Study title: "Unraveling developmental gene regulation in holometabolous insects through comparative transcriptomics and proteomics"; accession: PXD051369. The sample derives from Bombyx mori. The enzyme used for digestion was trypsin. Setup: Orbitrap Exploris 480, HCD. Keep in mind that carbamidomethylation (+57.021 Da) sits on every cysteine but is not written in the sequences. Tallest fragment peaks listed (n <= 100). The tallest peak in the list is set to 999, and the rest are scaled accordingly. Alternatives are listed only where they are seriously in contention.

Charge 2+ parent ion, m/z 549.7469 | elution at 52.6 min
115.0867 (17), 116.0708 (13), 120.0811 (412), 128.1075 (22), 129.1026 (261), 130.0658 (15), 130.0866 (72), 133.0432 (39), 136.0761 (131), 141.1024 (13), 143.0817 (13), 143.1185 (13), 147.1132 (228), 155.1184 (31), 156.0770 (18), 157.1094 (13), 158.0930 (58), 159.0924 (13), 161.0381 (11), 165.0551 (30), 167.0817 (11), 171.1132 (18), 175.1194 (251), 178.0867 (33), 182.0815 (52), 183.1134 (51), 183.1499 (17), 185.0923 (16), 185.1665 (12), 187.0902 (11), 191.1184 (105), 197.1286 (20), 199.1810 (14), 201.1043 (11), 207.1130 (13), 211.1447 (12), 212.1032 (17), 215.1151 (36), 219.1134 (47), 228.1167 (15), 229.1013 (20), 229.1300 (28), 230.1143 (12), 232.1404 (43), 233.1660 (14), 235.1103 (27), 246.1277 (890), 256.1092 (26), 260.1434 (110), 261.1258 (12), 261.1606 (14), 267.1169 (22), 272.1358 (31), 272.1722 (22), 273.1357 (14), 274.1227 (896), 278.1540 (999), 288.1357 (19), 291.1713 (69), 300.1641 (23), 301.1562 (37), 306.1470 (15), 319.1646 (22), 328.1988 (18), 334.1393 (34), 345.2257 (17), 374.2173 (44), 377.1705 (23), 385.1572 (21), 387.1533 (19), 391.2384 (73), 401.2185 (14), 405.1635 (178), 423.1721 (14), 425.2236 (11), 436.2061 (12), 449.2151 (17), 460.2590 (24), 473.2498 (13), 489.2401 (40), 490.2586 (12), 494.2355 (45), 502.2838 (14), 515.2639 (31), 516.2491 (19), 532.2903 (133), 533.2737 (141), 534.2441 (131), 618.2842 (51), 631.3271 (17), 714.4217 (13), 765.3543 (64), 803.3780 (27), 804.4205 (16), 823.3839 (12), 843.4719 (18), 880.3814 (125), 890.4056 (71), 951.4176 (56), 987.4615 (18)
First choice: FADFEDQAR 99%
Mods: none | Mass error: +1.3 ppm | Matched intensity: 19% | Backbone bonds with an ion: 7 of 8 | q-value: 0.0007 | From protein: GB1/RHD3-type G domain-containing protein (101742225, A0A8R1WMJ9) | Observed mass: 1097.479 Da | Residues whose order the peaks leave open: Q7-A8
Explained peaks: 120.0811 (immonium F), 175.1194 (y1), 880.3814 (y7), 191.1184 (a2), 765.3543 (y6), 158.0930 (y1-17), 951.4176 (y8), 618.2842 (y5), 219.1134 (b2), 374.2173 (y3), 489.2401 (y4), 334.1393 (b3), 229.1300 (y2-17), 306.1470 (a3), 157.1094 (y1-18), 201.1043 (b2-18)